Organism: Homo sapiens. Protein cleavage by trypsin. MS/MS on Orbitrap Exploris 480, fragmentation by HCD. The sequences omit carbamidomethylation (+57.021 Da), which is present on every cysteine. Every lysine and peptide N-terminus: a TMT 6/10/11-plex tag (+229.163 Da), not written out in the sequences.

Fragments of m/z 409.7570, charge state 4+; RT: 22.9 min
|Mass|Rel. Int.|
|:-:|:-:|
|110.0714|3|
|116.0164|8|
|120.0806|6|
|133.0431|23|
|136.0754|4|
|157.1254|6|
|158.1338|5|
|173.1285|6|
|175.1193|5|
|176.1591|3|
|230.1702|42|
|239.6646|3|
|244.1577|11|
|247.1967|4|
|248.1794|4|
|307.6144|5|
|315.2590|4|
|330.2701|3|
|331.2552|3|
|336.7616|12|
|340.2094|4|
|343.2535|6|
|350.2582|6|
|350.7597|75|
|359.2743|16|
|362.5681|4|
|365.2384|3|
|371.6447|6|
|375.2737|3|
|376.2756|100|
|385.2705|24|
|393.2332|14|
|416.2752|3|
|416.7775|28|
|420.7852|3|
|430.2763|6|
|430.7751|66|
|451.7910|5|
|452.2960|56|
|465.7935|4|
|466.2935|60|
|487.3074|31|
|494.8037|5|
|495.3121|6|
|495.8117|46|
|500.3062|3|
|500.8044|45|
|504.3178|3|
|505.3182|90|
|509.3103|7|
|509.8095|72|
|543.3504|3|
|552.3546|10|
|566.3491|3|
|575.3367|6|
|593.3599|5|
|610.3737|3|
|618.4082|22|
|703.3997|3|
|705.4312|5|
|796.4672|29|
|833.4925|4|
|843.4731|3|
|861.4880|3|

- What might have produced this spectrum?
  LKCASLQ(deam)K
Estimated probability: 99%

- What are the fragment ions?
  immonium C(cam) 133.04; intact tag 230.17; a1+ 315.26; b1+ 343.25; b2++ 350.76; y1+ 376.28; b3++ 430.78; b4++ 466.29; y2-H2O+ 487.31; b5-H2O++ 500.80; y2+ 505.32; b5++ 509.81; b6++ 566.35; y3+ 618.41; y4+ 705.43

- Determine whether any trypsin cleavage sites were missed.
  The number of missed sites is 1: after K2.

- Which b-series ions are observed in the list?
  b1, b2, b3, b4, b5 and b6.